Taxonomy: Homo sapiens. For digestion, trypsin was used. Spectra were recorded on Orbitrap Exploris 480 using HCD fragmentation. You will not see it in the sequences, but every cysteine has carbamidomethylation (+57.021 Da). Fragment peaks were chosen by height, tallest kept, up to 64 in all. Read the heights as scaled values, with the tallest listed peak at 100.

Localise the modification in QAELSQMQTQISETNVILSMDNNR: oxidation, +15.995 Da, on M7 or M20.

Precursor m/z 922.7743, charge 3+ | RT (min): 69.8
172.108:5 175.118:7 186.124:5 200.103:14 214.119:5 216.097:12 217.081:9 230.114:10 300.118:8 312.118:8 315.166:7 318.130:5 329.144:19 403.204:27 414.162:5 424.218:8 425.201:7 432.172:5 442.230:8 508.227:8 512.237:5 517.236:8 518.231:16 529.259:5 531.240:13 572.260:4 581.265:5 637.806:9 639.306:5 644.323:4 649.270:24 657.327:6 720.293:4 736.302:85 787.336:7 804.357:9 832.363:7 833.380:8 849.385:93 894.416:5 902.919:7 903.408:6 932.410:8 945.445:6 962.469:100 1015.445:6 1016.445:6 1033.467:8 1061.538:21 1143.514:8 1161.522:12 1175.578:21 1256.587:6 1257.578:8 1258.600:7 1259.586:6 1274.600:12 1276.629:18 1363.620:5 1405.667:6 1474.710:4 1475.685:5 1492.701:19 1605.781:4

Modification site M7, peptide QAELSQM(ox)QTQISETNVILSMDNNR. Ion evidence (y6 at 736.302, y7 at 849.385 and y8 at 962.469) fits M7, not M20.

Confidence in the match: confident, 99%
Peak annotations: y1 (175.118), y3 (403.204), y4 (518.231), y5 (649.270), y6 (736.302), y7 (849.385), y7²⁺ (425.201), y8 (962.469), y9 (1061.538), y10 (1175.578), y11 (1276.629), y12 (1405.667), y13 (1492.701), y14 (1605.781), b2 (200.103), b3 (329.144), b4 (442.230), b5 (529.259), b6 (657.327), b7 (804.357), b8 (932.410), b9 (1033.467), b10 (1161.522), b11 (1274.600), y7-NH3 (832.363), y8-NH3 (945.445), y11-NH3 (1259.586), y13-NH3 (1475.685), b3-NH3 (312.118), b4-H2O (424.218), b5-NH3 (512.237), b6-H2O (639.306), b7-NH3 (787.336), b9-H2O (1015.445), b9-NH3 (1016.445), b10-H2O (1143.514), b11-H2O (1256.587), b11-NH3 (1257.578), a2 (172.108), internal NV-CO (186.124), internal NV (214.119), internal SQ (216.097), internal SE (217.081), internal QT (230.114), internal SET-H2O (300.118), internal TNV (315.166), internal SET (318.130), internal SETN (432.172)